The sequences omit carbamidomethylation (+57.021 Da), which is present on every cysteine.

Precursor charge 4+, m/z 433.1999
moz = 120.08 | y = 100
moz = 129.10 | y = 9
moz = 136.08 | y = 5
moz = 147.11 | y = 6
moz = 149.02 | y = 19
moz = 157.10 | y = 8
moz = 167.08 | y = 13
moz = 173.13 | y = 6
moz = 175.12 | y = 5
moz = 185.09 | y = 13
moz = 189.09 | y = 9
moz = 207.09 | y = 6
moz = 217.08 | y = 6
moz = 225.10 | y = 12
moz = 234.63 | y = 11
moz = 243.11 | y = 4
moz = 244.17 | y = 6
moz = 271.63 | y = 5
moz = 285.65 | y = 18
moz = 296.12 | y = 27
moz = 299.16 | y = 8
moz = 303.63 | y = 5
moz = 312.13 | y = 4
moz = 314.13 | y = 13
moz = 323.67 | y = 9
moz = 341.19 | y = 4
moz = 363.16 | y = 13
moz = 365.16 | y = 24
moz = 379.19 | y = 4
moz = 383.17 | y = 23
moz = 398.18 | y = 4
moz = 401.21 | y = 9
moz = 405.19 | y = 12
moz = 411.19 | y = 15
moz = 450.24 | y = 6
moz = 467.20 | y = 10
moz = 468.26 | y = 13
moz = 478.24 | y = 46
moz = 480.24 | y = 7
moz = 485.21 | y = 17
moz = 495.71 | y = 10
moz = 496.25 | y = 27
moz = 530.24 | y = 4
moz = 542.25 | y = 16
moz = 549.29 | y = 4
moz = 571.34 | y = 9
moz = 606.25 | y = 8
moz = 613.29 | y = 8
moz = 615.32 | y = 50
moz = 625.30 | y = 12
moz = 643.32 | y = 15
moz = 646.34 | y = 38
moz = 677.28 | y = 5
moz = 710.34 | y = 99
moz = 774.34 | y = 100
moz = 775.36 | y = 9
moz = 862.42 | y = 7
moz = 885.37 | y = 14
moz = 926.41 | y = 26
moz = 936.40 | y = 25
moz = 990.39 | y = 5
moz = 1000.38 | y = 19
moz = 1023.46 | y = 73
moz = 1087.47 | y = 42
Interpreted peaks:
175.12	y1 +R
606.25	y4 +HM(ox)M(ox)
303.63	y4(2+)
677.28	y5 +A
774.34	y6 +P
495.71	y8(2+) +SE
1087.47	y9 +P
363.16	y9(3+)
383.17	b4
496.25	b5 +L
643.32	b6 +F
405.19	y3-CH4SO
542.25	y4-CH4SO
271.63	y4-CH4SO(2+)
613.29	y5-CH4SO
710.34	y6-CH4SO
885.37	y7-H2O
365.16	b4-H2O
478.24	b5-H2O
468.26	a5
615.32	a6
296.12	PSE-H2O internal
312.13	SHS internal
314.13	PSE internal
411.19	PSEP internal
Peptide call: ASHSLFPSEPAHM(ox)M(ox)R
Match confidence: high
Mods: oxidation on M13 and oxidation on M14
Formula: C73H112N22O23S2
Theoretical neutral mass: 1728.7712 Da
Bonds covered: 8 of 14
Source protein: Glycine amidinotransferase, mitochondrial (SMACR_06919, A0A8S8ZS72)
Stretches of unproven order: A1-S4, S8-E9, H12-M14

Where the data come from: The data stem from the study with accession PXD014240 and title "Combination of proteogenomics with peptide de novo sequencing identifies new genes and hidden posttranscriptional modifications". The sample analysed here came from Sordaria macrospora. Conditions of this sample: strain: R19027 (wild type); genotype: wild type; genome: PRJNA391581; material: mycelium; time: 7 days; medium: BMM liquid medium; method: trypsin digestion, pH 8. The digest was prepared with trypsin.